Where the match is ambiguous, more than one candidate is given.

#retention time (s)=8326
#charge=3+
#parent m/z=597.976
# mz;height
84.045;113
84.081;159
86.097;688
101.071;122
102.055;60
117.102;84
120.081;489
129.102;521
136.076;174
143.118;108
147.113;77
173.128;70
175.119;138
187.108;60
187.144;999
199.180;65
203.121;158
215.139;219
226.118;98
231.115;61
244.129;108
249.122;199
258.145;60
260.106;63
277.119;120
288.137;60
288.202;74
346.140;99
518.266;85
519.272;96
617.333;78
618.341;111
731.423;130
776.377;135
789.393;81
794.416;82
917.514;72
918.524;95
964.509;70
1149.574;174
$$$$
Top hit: TLANDKPYITEEELR
ID confidence: 0.90
Mods: none
Molecular formula: C78H126N20O28
Explained intensity: 48%
Bonds covered: 5 of 14
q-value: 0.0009
Protein: Alpha-actinin (TRIADDRAFT_37811, B3S0V2)
Location: 823-837
Neutral mass: 1790.906 Da
Order taken from the database: T1-L2, A3-K6, P7-I9, T10-E13
Interpreted peaks: y1 (175.119) | y2 (288.202) | y6 (776.377) | y9 (1149.574) | y13++ (789.393) | b2 (215.139) | a2 (187.144) | internal-DK (244.129) | Imm-E-H2O (84.045) | Imm-K-NH3 (84.081) | Imm-L/I (86.097) | Imm-E (102.055) | Imm-Y (136.076)

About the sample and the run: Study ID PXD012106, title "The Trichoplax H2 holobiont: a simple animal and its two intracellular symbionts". Sample species: Trichoplax sp. H2. Recorded for this sample: material: whole animals. The digestion used trypsin. Mass spectrometer: Q Exactive. Fragmentation method: HCD.